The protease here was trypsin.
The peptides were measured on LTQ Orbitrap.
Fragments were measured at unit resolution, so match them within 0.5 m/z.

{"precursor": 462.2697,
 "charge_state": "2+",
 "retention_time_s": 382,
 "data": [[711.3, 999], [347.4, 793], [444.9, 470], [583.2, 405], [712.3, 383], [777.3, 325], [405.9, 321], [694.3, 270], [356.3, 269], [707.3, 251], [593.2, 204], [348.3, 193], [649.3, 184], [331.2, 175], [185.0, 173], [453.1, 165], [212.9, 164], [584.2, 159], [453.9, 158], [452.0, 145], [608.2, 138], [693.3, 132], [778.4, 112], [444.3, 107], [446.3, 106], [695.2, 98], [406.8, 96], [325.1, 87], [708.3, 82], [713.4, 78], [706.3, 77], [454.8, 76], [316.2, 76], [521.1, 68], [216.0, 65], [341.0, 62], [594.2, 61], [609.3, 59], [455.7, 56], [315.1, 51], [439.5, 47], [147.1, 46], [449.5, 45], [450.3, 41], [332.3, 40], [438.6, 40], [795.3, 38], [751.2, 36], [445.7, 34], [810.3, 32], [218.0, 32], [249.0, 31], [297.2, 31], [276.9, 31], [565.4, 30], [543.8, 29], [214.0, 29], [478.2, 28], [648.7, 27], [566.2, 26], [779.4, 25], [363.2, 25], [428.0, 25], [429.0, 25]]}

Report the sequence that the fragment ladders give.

The precursor's neutral mass is 922.525 Da, given m/z 462.2697 and charge 2+.

y ions read from the C-terminal end; the starting point is water plus a proton (19.018):
y1 147.1: +128.1 = K/Q
y2 218.0: +70.9 = A
y3 331.2: +113.2 = L/I
y5 583.2: +252.0 = perhaps D + H (order unknown)
y6 711.3: +128.1 = K/Q
y7 810.3: +99.0 = V
Taking the last y ion from MH+ leaves 113.2 = L/I

We read the b series from the N-terminus, starting from a proton (1.007):
b2 212.9: +211.9 = perhaps D + P, or L/I + V (order unknown)
b3 341.0: +128.1 = K/Q
b4 478.2: +137.2 = H
b5 593.2: +115.0 = D
b6 706.3: +113.1 = L/I
b7 777.3: +71.0 = A
Step from the last b ion to MH+ less water: 128.2 = K/Q

Match = LVQHDLAK, mass (calc.) = 922.524 Da. The ladders do not distinguish L from I or K from Q.

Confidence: very strong, 99%
Ion assignments:
711.3: y6
583.2: y5
712.3: y6 13C
777.3: b7
405.9: y7^2
694.3: y6-NH3
356.3: y6^2
593.2: b5
331.2: y3
185.0: a2
453.1: p-H2O^2
212.9: b2
584.2: y5 13C
693.3: y6-H2O
778.4: b7 13C
695.2: y6-NH3 13C
706.3: b6
341.0: b3
594.2: b5 13C
147.1: y1
810.3: y7
218.0: y2
478.2: b4